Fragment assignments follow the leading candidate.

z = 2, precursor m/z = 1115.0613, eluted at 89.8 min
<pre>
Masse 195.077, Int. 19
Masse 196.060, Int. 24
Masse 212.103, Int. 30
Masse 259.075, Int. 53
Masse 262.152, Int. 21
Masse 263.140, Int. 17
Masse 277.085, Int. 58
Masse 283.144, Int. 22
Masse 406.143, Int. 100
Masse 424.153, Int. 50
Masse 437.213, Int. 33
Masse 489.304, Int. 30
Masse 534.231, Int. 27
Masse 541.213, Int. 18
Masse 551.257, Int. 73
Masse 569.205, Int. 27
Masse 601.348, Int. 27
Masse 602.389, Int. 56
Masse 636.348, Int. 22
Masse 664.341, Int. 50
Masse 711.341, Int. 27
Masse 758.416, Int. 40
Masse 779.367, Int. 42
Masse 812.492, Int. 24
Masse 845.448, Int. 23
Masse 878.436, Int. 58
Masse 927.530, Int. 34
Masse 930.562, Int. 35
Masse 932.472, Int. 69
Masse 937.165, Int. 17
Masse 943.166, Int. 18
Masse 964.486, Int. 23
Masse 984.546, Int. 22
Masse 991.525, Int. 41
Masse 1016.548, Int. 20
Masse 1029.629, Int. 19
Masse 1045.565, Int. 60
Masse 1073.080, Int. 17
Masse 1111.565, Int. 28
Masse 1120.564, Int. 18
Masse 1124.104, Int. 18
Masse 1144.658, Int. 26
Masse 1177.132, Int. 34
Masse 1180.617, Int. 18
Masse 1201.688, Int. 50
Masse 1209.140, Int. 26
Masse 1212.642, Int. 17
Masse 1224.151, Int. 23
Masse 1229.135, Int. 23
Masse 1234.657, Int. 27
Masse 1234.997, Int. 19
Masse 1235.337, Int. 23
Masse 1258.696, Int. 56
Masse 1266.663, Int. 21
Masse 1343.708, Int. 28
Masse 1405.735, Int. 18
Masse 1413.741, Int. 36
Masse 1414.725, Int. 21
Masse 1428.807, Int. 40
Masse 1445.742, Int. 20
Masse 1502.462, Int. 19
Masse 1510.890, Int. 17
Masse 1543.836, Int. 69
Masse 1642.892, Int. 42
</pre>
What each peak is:
ion	m/z
b2-H2O	259.075
b2	277.085
b3-H2O	406.143
b3	424.153
y4	489.304
b4-H2O	569.205
y5	602.389
y7-NH3	812.492
y8	930.562
y9	1029.629
y10	1144.658
y11	1258.696
y13	1428.807
y14	1543.836
y15	1642.892
Peptide call: EM(ox)FYVDGLNDVTNILTQLK
Reliability: 0.99
Mods: oxidation on M2
Theoretical neutral mass: 2228.1035 Da
Share of listed intensity explained: 33%
Bonds covered: 11 of 18
Observed mass: 2228.108 Da

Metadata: Source species: Entamoeba histolytica HM-1:IMSS. The sample: strain: HM-1:IMSS; material: trophozoites; genotype: HA-EhRacM overexpression; treatment: DSP crosslinking; medium: BIS medium; extract: anti-HA co-immunoprecipitation eluate. Enzyme: trypsin. Recorded on Orbitrap Fusion Lumos.